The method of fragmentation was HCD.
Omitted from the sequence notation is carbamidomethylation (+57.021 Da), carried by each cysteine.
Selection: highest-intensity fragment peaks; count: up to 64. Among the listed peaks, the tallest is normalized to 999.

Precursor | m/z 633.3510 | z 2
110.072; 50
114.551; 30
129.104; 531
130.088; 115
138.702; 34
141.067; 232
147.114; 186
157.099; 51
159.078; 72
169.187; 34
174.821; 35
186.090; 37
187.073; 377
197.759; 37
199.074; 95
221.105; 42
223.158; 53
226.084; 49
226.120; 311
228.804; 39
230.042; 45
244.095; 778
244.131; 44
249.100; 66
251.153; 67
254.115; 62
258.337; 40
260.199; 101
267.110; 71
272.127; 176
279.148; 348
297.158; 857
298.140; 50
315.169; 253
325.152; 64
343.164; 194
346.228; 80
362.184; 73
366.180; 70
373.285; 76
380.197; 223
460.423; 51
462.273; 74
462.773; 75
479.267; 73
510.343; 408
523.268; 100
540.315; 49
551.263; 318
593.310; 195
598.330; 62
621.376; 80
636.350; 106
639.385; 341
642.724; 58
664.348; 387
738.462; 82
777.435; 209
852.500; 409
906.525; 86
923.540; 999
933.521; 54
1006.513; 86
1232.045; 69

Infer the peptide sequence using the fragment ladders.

For the precursor at m/z 633.3510 in charge state 2+, the neutral mass is 1264.687 Da.

The y series goes from the C-terminus, and its starting value is water plus a proton (19.018):
y1 147.114: +128.096 = K
y2 260.199: +113.085 = L/I
y3 373.285: +113.086 = L/I
y4 510.343: +137.058 = H
y5 639.385: +129.042 = E
y6 738.462: +99.077 = V
y7 852.500: +114.038 = N
y8 923.540: +71.040 = A
Gap from the last y ion to MH+: 342.15 = a stretch of undetermined residues

The b ladder begins at 1.007 (a proton) and is read from the N-terminus:
b 187.073: +186.066 = perhaps W, or A + D, or E + G (order unknown)
b 244.095: +57.022 = G
b 343.164: +99.069 = V
b 1006.513: +663.349 = a stretch of undetermined residues
What is left from the last b ion to MH+ less water: 241.17 = perhaps K + L/I (order unknown)

That gives [186.066]GVANVEHLLK; these steps do not settle the rest. Leu and Ile weigh the same, so both are written L.

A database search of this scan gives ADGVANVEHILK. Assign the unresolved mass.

AD accounts for the 186.066 gap (calc. 186.064).
Total: 1264.678 Da calculated, 1264.687 Da from the precursor.

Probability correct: 0.99
Explained peaks: y(1) = 147.11 | y(2) = 260.20 | y(3) = 373.29 | y(4) = 510.34 | y(5) = 639.39 | y(6) = 738.46 | y(7) = 852.50 | y(8) = 923.54 | y(8)^2+ = 462.27 | y(10)^2+ = 540.32 | b(2) = 187.07 | b(3) = 244.10 | b(4) = 343.16 | b(10) = 1006.51 | y(1)-H2O = 129.10 | y(1)-NH3 = 130.09 | y(5)-H2O = 621.38 | b(3)-H2O = 226.08 | b(4)-H2O = 325.15 | a(2) = 159.08 | a(4) = 315.17 | int(GV) = 157.10 | int(AN) = 186.09 | int(HI-CO) = 223.16 | int(EH-H2O) = 249.10 | int(HI) = 251.15 | int(EH) = 267.11 | int(DGV) = 272.13 | int(EHI-H2O) = 362.18 | int(VEH) = 366.18 | int(EHI) = 380.20 | int(VEHI) = 479.27 | imm. H = 110.07 | y(8)^2+ isotope = 462.77